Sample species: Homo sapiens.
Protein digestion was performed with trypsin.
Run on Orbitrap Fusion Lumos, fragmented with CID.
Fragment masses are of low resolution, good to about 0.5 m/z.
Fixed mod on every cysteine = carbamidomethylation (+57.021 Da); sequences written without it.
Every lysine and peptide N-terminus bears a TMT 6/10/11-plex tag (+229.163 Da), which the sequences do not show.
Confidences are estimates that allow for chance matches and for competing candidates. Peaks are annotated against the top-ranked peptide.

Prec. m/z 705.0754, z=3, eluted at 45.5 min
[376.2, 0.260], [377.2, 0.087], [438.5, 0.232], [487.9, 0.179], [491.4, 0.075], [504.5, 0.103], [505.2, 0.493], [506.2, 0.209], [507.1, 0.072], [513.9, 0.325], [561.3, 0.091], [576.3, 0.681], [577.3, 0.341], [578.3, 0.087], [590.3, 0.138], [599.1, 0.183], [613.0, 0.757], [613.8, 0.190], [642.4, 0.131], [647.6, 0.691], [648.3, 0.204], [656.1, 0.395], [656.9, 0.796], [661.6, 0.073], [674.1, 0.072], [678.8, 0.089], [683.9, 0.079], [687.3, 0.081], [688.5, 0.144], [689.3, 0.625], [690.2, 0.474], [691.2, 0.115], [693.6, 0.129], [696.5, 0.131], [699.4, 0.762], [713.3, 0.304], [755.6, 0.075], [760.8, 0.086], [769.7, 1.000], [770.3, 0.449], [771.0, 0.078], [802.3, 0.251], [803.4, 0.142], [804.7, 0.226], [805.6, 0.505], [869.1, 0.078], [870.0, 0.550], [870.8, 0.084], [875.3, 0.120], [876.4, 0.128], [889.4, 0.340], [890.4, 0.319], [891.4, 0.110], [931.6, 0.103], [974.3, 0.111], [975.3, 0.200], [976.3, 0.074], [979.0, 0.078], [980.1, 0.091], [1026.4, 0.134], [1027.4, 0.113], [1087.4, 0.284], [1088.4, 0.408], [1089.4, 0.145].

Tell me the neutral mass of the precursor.
It comes to 2112.204 Da, via (m/z − 1.00728) × 3.

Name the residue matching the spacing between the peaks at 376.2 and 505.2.
The residue mass of glutamate (E) is 129.0, which matches the gap of 129.0.

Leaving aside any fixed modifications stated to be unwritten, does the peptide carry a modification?
None.

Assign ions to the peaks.
y1 +K = 376.2 | y2 +E = 505.2 | y3 +A = 576.3 | y4 +L = 689.3 | y5 +L = 802.3 | y6 +S = 889.4 | y7 +H = 1026.4 | y7²⁺ = 513.9 | y11²⁺ = 683.9 | y15²⁺ = 869.1 | b7 = 875.3 | b8 +V = 974.3 | b8²⁺ = 487.9 | b9 +I = 1087.4 | b10²⁺ +H = 613.0 | b12²⁺ +SL = 713.3 | b13²⁺ +L = 769.7 | y3 13C = 577.3 | y5 13C = 803.4

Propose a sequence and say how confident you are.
{"FESGPGAVIHSLLAEK": "almost certain"}

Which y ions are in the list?
y1, y2, y3, y4, y5, y6, y7, y11 and y15.

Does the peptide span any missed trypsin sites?
Missed cleavages: none.

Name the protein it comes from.
Bridge-like lipid transfer protein family member 3B (BLTP3B, A0JNW5), residues 1259 to 1274.